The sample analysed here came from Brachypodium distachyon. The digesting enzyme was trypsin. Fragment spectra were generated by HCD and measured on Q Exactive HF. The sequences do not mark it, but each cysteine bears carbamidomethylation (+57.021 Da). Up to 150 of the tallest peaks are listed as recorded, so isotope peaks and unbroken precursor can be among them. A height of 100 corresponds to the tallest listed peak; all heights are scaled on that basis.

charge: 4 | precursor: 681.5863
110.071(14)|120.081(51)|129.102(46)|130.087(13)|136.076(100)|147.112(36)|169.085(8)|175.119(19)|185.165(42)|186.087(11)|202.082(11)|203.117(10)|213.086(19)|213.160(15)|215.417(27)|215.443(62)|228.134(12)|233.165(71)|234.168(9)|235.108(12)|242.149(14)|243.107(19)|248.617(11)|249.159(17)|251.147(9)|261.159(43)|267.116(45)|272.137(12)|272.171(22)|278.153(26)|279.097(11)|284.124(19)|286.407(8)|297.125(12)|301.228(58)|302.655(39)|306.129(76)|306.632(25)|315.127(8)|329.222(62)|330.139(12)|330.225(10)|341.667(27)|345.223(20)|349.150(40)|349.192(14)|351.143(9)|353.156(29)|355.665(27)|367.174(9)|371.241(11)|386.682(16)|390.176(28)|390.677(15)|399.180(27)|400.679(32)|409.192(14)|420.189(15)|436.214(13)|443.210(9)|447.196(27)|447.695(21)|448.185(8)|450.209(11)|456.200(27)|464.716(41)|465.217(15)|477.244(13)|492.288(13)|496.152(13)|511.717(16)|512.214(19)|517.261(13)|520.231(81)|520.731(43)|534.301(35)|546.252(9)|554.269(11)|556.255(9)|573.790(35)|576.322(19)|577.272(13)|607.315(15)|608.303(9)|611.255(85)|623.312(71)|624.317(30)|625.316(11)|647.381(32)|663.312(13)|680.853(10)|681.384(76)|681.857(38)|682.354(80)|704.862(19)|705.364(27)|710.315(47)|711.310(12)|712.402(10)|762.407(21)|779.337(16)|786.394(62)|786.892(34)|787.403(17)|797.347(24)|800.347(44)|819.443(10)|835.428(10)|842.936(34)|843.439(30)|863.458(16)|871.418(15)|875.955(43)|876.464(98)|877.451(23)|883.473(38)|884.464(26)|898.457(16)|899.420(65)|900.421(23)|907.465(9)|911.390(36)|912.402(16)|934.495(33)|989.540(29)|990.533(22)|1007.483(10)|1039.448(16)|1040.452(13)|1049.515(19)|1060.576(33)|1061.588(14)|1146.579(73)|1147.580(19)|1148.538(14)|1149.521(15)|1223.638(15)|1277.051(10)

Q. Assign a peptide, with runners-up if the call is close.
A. RDHSDVSNQLYANYAIGKDVQAMK
ID confidence: high

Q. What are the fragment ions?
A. 110.071 = imm. H | 129.102 = y1-H2O | 130.087 = y1-NH3 | 136.076 = imm. Y | 147.112 = y1 | 242.149 = internal-AIG | 248.617 = b4^2 | 272.137 = b2 | 278.153 = y2 | 297.125 = b5-H2O^2 | 306.129 = b5^2 | 306.632 = b5^2 iso1 | 330.139 = internal-SNQ | 349.150 = internal-YAN | 349.192 = y3 | 355.665 = b6^2 | 390.176 = b7-H2O^2 | 390.677 = b7-H2O^2 iso1 | 399.180 = b7^2 | 409.192 = b3 | 420.189 = internal-ANYA | 447.196 = b8-H2O^2 | 447.695 = b8-H2O^2 iso1 | 456.200 = b8^2 | 477.244 = y4 | 511.717 = b9-NH3^2 | 512.214 = internal-YANY | 520.231 = b9^2 | 520.731 = b9^2 iso1 | 576.322 = y5 | 611.255 = b5 | 704.862 = y13^2 | 705.364 = y13^2 iso1 | 710.315 = b6 | 779.337 = b7-H2O | 786.394 = y14^2 | 786.892 = y14^2 iso1 | 797.347 = b7 | 819.443 = y7 | 842.936 = y15^2 | 843.439 = y15^2 iso1 | 876.464 = y8 | 898.457 = y16-NH3^2 | 911.390 = b8 | 989.540 = y9 | 1039.448 = b9 | 1040.452 = b9 iso1 | 1060.576 = y10 | 1061.588 = y10 iso1 | 1223.638 = y11

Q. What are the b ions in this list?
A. b2, b3, b4, b5, b6, b7, b8 and b9.